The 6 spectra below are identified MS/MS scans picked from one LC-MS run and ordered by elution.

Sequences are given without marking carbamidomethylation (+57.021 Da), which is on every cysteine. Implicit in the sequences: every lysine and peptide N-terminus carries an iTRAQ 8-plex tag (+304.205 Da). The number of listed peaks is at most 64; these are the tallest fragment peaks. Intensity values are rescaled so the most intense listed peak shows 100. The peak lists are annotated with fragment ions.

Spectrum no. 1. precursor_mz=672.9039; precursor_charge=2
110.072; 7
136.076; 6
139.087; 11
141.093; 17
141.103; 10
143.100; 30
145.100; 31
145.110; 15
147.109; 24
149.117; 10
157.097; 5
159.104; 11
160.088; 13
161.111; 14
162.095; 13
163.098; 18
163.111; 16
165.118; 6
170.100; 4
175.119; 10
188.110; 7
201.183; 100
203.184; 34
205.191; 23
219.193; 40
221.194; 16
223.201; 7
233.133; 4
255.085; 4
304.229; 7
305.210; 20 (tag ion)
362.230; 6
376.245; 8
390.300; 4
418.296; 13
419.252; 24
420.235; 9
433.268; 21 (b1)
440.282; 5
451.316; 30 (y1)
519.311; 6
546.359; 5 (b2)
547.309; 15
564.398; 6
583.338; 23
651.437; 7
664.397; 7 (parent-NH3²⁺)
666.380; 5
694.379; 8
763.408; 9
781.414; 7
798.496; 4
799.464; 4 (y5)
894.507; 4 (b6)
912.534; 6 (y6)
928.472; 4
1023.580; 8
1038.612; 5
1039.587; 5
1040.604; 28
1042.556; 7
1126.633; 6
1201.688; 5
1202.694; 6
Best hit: QISGFGK
Est. probability: 90%
Modified residues: only the fixed ones
Elemental formula: C47[13C]14H101N15[15N]2O16
Matched intensity: 12%
Protein: Membrane cofactor protein (CD46, P15529)

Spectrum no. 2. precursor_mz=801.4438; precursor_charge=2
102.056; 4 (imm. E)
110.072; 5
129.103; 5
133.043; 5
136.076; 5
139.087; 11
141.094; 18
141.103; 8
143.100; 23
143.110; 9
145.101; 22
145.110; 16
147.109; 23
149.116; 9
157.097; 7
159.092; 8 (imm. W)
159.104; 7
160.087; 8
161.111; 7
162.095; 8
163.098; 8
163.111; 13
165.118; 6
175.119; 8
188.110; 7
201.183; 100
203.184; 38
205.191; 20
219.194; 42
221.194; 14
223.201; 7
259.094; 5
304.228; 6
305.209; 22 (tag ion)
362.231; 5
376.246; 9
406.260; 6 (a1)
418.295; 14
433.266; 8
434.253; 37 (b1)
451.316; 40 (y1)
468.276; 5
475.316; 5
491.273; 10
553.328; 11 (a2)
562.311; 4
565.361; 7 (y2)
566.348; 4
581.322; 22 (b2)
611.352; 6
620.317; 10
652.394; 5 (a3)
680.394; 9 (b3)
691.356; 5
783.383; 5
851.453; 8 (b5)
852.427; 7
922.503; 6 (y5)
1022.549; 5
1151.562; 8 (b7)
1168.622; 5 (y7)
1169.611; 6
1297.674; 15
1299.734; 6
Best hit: EFVGNWNK
Est. probability: 99%
Modified residues: only the fixed ones
Elemental formula: C60[13C]14H112N18[15N]2O19
Matched intensity: 25%
Protein: Lactadherin (MFGE8, Q08431)

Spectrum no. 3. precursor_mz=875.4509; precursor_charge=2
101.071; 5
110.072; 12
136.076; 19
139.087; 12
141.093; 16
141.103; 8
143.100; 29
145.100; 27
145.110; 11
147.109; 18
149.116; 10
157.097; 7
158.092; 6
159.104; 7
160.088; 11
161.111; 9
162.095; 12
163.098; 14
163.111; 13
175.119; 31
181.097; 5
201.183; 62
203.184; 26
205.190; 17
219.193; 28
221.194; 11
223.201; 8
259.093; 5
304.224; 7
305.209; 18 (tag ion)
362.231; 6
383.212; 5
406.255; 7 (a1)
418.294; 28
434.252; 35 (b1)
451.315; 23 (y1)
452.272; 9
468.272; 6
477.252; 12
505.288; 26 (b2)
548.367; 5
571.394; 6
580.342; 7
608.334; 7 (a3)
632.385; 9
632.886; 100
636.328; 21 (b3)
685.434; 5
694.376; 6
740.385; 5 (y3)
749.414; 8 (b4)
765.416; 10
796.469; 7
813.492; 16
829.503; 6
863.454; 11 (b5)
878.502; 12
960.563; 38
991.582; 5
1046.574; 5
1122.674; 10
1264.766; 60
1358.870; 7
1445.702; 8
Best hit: EAMLNFCEK
Est. probability: 90%
Modified residues: only the fixed ones
Elemental formula: C62[13C]14H124N18[15N]2O22S2
Matched intensity: 16%
Protein: Leiomodin-1 (LMOD1, P29536)

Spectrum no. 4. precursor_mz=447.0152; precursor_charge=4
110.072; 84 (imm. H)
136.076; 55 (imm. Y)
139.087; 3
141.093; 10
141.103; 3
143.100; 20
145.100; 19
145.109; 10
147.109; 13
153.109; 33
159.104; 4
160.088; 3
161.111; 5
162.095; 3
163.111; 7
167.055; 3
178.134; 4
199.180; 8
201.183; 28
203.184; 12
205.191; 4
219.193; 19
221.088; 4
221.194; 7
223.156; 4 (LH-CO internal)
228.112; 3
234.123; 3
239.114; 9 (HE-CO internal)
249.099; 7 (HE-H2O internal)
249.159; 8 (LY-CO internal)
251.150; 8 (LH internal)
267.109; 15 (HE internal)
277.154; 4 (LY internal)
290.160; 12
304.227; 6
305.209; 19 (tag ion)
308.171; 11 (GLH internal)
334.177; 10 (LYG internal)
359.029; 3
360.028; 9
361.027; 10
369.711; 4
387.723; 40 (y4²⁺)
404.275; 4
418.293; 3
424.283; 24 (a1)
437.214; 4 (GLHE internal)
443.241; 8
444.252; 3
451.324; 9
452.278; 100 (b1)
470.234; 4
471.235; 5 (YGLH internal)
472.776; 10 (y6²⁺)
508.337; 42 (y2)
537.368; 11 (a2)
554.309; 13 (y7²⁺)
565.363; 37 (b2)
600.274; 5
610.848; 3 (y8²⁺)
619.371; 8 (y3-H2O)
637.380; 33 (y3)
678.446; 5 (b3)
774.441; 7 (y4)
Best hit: FLLYGLHEGK
Est. probability: 99%
Modified residues: only the fixed ones
Elemental formula: C71[13C]14H133N19[15N]2O20
Matched intensity: 65%

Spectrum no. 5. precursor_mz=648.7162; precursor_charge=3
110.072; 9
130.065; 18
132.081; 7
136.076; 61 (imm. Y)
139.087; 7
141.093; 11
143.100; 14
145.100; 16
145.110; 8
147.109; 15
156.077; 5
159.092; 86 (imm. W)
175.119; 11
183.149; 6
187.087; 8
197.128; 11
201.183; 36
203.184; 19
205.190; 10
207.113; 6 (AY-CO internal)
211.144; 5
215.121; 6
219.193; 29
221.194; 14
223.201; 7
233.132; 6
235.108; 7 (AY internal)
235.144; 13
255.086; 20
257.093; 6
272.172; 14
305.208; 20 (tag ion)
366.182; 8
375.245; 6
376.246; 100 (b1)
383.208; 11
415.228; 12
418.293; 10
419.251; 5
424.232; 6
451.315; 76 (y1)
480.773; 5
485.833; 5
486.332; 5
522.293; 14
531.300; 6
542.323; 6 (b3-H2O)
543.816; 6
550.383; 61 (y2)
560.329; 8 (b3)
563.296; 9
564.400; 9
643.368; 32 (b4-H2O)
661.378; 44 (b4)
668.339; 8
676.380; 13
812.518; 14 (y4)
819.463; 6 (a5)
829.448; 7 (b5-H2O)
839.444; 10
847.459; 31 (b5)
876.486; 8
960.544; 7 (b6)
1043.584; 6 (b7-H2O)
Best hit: APSTWLTAYVVK
Est. probability: 99%
Modified residues: only the fixed ones
Elemental formula: C78[13C]14H146N20[15N]2O23
Matched intensity: 54%
Protein: Complement C3 (C3, P01024)

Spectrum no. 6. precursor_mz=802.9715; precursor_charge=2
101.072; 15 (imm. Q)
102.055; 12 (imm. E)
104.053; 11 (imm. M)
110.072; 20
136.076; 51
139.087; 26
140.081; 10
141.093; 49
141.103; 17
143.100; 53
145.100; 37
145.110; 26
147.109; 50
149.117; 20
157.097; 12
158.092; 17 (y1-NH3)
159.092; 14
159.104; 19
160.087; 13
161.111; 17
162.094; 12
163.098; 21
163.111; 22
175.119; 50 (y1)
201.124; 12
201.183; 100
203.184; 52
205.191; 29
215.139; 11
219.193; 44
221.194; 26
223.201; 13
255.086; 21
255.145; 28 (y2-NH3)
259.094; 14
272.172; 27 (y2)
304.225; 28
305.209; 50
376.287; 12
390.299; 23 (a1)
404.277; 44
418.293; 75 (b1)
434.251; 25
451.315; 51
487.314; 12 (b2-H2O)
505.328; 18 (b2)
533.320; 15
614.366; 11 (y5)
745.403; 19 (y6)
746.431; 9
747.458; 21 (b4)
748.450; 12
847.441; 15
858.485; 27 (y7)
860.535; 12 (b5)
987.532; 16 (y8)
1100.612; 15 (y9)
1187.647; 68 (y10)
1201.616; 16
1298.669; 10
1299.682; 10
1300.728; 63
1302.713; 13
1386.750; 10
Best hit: ISLEIMTLQPR
Est. probability: 99%
Modified residues: only the fixed ones
Elemental formula: C64[13C]7H125N18[15N]O20S
Matched intensity: 29%
Protein: Flotillin-2 (FLOT2, Q14254)

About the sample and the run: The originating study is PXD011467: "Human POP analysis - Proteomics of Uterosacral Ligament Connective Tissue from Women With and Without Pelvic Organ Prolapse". The biological source of the sample is Homo sapiens. Sample details: material: uterosacral ligament connective tissue. Protease: trypsin. Analysis was carried out on Q Exactive.